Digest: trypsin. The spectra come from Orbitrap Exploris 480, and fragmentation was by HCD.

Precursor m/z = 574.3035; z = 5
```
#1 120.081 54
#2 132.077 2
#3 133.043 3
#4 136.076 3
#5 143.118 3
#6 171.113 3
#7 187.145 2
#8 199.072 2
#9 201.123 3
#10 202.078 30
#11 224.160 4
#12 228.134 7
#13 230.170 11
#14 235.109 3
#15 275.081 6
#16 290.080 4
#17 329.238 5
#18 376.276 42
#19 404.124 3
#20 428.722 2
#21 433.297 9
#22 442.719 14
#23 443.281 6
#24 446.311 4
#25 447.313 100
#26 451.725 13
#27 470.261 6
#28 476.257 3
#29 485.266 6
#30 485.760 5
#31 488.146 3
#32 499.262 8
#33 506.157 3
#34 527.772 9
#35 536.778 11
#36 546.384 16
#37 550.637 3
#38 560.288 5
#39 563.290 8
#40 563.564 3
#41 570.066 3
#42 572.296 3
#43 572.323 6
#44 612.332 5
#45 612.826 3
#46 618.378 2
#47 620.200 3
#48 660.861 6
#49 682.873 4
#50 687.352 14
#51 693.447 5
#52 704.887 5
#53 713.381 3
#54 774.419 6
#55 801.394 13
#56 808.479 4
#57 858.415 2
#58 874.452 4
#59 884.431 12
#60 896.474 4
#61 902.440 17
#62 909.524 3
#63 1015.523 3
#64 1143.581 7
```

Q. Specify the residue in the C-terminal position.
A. Lysine, K.

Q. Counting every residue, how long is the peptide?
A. Number of residues: 22.

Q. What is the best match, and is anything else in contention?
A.
* (+229.16)-VNEDNTLGAVISLNC(+57.02)ETDFVAK(+229.16), very high

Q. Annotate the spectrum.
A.
ion	m/z
y2	447.31
imm. F	120.08
y1	376.28
b6	902.44
y3	546.38
b4	687.35
b5	801.39
b6-H2O	884.43
whole tag	230.17
b9	1143.58
int. LN	228.13
b2	443.28
int. NC(+57.02)	275.08
b3	572.32
y4	693.45
b1	329.24
int. C(+57.02)E	290.08
y2++	224.16
a6	874.45
y5	808.48
y6	909.52
int. IS	201.12
int. LG	171.11
int. C(+57.02)ETD	506.16
int. LG-CO	143.12
imm. C(cam)	133.04
int. NC(+57.02)E	404.12
b7	1015.52

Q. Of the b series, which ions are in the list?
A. b1, b2, b3, b4, b5, b6, b7 and b9.

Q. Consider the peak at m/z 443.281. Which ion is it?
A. m/z: 443.281 | Ion: b2 | Description: the first 2 residues (VN), charge 1+

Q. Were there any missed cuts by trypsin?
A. No missed cleavages.